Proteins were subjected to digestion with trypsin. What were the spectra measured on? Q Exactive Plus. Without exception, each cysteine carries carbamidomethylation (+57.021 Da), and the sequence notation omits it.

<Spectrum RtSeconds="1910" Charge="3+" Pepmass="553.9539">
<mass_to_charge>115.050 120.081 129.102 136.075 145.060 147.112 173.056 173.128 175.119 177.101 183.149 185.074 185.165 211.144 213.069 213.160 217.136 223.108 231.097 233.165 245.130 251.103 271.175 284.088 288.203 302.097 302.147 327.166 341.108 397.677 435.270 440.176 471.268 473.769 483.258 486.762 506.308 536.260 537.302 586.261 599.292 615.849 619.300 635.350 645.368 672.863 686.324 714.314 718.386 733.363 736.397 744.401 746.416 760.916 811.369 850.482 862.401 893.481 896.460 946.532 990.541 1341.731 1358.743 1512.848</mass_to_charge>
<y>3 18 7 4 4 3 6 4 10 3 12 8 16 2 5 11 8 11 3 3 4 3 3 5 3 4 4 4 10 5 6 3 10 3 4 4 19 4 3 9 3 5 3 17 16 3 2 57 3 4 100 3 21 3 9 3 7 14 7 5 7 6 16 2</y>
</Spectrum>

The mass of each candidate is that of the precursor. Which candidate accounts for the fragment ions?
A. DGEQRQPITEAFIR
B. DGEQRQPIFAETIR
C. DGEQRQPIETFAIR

DGEQRQPITEAFIR (A).

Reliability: 0.99
Fragment matches: 120.081 imm. F; 145.060 a2; 173.056 b2; 175.119 y1; 183.149 int(PI-CO); 211.144 int(PI); 231.097 int(TE); 271.175 y2-NH3; 284.088 b3-H2O; 288.203 y2; 302.097 b3; 397.677 b7-NH3++; 435.270 y3; 473.769 y8++; 506.308 y4; 586.261 b5; 615.849 y10++; 635.350 y5; 686.324 a6; 714.314 b6; 718.386 y6-H2O; 736.397 y6; 744.401 y12++; 811.369 b7; 946.532 y8; 1341.731 y11-NH3; 1358.743 y11